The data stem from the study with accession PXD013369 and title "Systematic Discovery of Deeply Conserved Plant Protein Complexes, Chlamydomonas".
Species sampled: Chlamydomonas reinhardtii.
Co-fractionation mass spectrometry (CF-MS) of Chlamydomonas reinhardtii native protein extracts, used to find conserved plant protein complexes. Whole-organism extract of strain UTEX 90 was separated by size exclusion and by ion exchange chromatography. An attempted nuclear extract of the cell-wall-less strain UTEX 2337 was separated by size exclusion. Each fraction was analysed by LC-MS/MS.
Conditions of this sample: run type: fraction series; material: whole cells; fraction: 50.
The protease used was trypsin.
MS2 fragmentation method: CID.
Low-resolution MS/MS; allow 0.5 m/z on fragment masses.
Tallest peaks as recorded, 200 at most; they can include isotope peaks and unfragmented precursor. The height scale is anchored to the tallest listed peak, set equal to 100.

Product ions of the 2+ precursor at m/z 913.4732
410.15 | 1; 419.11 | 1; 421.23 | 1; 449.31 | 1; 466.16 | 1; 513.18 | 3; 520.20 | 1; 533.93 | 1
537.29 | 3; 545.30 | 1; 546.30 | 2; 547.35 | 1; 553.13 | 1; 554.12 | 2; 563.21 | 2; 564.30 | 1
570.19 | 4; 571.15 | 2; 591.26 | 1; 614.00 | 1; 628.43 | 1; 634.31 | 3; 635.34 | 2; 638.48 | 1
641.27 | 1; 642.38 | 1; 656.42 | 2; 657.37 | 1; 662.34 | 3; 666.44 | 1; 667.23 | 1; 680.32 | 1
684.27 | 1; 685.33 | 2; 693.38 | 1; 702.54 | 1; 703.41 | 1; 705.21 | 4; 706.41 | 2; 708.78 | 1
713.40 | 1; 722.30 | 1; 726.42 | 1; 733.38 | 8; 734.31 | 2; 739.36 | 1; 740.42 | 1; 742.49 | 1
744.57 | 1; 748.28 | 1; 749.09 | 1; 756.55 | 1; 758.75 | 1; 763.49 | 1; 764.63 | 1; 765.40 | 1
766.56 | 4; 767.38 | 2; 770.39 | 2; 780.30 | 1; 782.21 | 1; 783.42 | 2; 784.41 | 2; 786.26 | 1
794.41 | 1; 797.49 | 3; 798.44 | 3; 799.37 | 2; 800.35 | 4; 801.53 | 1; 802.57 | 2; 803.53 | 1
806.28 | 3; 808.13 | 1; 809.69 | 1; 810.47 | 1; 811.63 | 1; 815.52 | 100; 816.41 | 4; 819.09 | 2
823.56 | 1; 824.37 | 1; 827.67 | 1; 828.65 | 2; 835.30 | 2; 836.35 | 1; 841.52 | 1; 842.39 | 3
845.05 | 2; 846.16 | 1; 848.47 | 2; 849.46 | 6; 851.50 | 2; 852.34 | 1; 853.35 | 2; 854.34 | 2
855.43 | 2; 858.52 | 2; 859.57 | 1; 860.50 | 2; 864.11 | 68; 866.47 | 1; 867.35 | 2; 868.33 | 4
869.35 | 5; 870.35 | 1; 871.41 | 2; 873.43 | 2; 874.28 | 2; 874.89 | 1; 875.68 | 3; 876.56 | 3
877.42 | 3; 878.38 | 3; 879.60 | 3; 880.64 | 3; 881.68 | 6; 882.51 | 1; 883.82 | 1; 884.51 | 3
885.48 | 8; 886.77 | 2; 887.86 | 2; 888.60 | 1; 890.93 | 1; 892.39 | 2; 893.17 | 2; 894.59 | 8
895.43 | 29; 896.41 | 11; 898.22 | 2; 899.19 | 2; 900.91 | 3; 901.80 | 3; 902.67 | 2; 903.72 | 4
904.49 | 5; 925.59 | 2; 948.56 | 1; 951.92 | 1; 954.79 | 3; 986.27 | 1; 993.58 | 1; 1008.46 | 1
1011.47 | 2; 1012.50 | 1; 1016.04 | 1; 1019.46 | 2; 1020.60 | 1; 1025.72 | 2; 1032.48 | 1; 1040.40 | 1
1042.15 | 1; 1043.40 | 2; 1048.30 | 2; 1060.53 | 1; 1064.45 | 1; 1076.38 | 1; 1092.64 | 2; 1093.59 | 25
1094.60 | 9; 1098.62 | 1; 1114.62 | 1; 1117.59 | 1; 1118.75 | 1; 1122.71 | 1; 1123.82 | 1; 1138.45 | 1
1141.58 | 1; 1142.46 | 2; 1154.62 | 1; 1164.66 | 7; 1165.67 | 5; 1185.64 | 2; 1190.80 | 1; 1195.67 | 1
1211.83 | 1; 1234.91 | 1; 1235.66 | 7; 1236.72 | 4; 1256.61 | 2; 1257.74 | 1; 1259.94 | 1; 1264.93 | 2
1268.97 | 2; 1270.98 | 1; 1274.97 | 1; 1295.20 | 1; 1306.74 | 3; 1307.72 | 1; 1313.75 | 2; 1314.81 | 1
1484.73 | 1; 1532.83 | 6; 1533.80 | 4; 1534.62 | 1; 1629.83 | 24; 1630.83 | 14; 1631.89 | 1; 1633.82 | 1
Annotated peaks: 513.18: y5, 570.19: y6, 783.42: y9, 1093.59: y13, 1164.66: y14, 1235.66: y15, 1306.74: y16, 1532.83: y18, 1629.83: y19, 815.52: y19 2+, 864.11: y20 2+, 662.34: b7, 733.38: b8, 1185.64: b14, 1256.61: b15, 634.31: a7, 904.49: precursor-H2O 2+, 734.31: b8 M+1, 1094.60: y13 M+1, 1165.67: y14 M+1, 1236.72: y15 M+1, 1257.74: b15 M+1, 1307.72: y16 M+1, 1533.80: y18 M+1, 1630.83: y19 M+1
Top hit: VPPPEAAAPAAAAAAGPGPDK (prob. 99%)
Formula: C81H128N22O26
Cleavages seen: 11 of 20
Protein match: FHA domain-containing protein (CHLRE_03g152450v5, A0A2K3DVT6)
Position in protein: 769-789
Organism: Chlamydomonas reinhardtii
Order not fixed by the main ion series: P4-E5, P9-A12, P17-K21